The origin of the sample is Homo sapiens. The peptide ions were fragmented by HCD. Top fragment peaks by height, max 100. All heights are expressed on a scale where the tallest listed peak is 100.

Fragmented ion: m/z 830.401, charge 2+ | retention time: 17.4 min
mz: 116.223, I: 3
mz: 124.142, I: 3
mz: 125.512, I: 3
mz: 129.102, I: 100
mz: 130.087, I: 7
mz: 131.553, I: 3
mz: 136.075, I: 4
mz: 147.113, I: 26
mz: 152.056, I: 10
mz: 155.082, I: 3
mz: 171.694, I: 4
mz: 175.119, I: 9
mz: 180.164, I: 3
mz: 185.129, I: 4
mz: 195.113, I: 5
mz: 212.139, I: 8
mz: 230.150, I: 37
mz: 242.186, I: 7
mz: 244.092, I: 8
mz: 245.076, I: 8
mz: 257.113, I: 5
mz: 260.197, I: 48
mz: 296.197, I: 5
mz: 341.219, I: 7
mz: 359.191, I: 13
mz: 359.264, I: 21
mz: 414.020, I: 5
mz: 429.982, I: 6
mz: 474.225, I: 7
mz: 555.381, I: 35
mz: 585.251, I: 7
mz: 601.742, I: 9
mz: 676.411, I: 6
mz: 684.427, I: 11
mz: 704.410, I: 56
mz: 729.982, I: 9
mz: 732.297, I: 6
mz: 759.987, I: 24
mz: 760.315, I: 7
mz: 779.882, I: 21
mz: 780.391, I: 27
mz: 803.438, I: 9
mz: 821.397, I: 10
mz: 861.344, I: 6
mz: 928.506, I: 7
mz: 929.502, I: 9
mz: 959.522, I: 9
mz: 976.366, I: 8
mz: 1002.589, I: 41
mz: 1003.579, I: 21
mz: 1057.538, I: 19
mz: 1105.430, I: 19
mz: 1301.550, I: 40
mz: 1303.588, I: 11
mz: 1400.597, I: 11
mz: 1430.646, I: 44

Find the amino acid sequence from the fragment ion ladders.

Charge 2+ and m/z 830.401 put the neutral mass of the precursor at 1658.787 Da.

Start at 19.018 (water plus a proton) and follow the y series from the C-terminus:
y1 147.113: +128.095 = K
y2 260.197: +113.084 = L/I
y3 359.264: +99.067 = V
y5 555.381: +196.117 = a gap, perhaps P + V
y6 684.427: +129.046 = E
y8 928.506: +244.079 = a gap, perhaps D + E, or M(+15.99) + P
y9 1057.538: +129.032 = E
y ion 1430.646: +373.108 = unidentified residues
Delta mass, final y ion to intact peptide (MH+): 229.15 = a gap, perhaps K + T

From a start of one proton (1.007), the b ions read from the N-terminal end:
b2 230.150: +229.143 = a gap, perhaps K + T
b3 359.191: +129.041 = E
b4 474.225: +115.034 = D
b6 732.297: +258.072 = possibly E + E
b7 861.344: +129.047 = E
b8 976.366: +115.022 = D
b ion 1301.550: +325.184 = unidentified residues
Interval from the last b ion to the full peptide (MH+ less H2O): 340.23 = unidentified residues

Between the cleavages of b 474.225 and y 1057.538, by the precursor mass: 129.04 = E

These singly charged ions give only part of the sequence: (229.143 Da)EDEEEDE(196.117 Da)VLK. Any L could be I.

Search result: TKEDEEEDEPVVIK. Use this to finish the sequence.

229.143 Da is TK, whose residues add up to 229.143.
196.117 Da is PV, whose residues add up to 196.121.
Peptide mass: 1658.789 Da (calculated).

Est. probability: 99%
Matched peaks: 129.102: y1-H2O, 260.197: y2, 1430.646: y12, 1301.550: b11, 230.150: b2, 555.381: y5, 147.113: y1, 359.264: y3, 779.882: y13^2, 1057.538: y9, 1105.430: b9, 359.191: b3, 1400.597: b12, 684.427: y6, 821.397: precursor-H2O^2, 601.742: b10^2, 245.076: internal-ED, 976.366: b8, 212.139: b2-H2O, 242.186: y2-H2O, 928.506: y8, 130.087: y1-NH3, 474.225: b4, 585.251: b5-H2O, 861.344: b7, 732.297: b6, 296.197: internal-PVV